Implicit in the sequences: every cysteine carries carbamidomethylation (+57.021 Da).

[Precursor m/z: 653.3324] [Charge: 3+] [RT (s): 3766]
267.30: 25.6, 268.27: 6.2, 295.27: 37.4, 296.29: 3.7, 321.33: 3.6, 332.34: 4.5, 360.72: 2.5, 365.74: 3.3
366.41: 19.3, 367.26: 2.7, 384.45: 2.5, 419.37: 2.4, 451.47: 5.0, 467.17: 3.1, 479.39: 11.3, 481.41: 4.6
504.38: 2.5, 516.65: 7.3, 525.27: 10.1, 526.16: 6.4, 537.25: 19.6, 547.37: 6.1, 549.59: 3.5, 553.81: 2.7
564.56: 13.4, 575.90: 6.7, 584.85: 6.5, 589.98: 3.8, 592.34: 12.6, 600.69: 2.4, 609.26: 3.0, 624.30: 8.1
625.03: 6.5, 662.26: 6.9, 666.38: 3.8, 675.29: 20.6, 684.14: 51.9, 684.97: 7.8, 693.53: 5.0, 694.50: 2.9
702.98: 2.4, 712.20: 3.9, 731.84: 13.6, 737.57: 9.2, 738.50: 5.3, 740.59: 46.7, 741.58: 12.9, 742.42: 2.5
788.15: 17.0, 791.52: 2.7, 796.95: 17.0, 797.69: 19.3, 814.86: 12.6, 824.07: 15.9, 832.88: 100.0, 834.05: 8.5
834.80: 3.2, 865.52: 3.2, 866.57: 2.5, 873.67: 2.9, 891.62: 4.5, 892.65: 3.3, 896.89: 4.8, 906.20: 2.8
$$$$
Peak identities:
y4	537.25
y5 +E	666.38
y6 +A	737.57
y7 +K	865.52
y9^2+ +TW(+15.99)	584.85
y11^2+ +TP	684.14
y12^2+ +L	740.59
y13^2+ +L	796.95
y14^2+ +A	832.88
y15^2+ +F	906.20
b2 +FF	295.27
b3 +A	366.41
b4 +L	479.39
b5 +L	592.34
b6 +T	693.53
b8 +PT	891.62
y13-H2O^2+	788.15
a2	267.30
a5	564.56
b3 isotope	367.26
b6 isotope	694.50
y6 isotope	738.50
Peptide candidates:
* FFALLTPTW(+15.99)KAETTCR [85%]
Modified residues: oxidation on W9; Theoretical neutral mass: 1956.9768 Da; Share of listed intensity explained: 62%; Cleavages seen: 12 of 15; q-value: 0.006

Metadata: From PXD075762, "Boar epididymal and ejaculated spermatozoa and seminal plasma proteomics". The sample is from Sus scrofa domesticus. Conditions of this sample: strain: Pietrain; material: epididymal spermatozoa; health: mature fertile; fraction: gel band 18; extract: SDS extraction, SDS-PAGE in-gel tryptic digest. Digested with trypsin. Fragmentation was carried out by CID, with LTQ Orbitrap Velos as the instrument. Fragment m/z values are accurate only to about 0.5.